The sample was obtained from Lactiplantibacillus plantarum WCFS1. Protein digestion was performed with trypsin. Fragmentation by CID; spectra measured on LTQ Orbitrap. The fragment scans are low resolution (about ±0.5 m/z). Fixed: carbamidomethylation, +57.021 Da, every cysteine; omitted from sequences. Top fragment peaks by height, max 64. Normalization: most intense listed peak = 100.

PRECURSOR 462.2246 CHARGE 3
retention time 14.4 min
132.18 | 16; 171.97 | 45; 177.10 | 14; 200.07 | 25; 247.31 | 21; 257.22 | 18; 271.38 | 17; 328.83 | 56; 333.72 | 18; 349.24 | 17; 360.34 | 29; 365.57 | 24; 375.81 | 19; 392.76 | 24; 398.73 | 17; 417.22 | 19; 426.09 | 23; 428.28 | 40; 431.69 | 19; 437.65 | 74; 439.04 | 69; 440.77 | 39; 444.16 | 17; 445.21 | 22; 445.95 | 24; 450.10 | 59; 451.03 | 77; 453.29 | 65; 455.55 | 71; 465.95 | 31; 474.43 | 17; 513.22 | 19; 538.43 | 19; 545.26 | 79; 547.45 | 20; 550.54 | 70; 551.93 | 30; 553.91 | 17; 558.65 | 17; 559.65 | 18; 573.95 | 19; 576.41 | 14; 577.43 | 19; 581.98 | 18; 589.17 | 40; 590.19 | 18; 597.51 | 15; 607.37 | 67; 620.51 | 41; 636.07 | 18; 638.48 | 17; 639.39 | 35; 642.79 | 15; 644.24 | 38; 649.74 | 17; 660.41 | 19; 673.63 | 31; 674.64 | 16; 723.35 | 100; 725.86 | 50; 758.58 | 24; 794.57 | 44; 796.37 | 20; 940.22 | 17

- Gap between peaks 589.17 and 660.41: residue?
  The interval measures 71.24 and matches alanine (A), residue mass 71.04.

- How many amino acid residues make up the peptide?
  It has 13 residues.

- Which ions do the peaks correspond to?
  y3 at 360.34, y5 at 589.17, y6 at 660.41, b3 at 257.22, b6 at 638.48, b8 at 796.37, b8++ at 398.73, b10++ at 513.22, b11++ at 577.43, y12+++ or y8-H2O++ at 439.04, y5 isotope at 590.19

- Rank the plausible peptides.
  AGKYAFSADNQGR
Probability: 0.98